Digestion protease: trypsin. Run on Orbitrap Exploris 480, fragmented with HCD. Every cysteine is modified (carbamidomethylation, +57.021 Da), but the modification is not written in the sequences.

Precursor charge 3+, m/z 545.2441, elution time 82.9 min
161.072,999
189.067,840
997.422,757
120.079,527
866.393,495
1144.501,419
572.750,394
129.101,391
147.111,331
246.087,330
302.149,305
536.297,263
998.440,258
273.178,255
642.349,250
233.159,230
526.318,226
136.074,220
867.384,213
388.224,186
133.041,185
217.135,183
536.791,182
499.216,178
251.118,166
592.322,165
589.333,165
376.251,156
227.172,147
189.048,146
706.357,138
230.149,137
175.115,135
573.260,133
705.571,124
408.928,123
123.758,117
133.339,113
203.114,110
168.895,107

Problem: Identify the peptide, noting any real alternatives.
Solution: GMGMIFMCNSETKK
Match confidence: 99%

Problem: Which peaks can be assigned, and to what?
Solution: a2 161.072, b2 189.067, y8 997.422, Imm-F 120.079, y7 866.393, y9 1144.501, y9++ 572.750, y1-H2O 129.101, y1 147.111, b3 246.087, internal GMI 302.149, Imm-C(cam) 133.041, y8++ 499.216, y5 592.322, y3 376.251, y6 706.357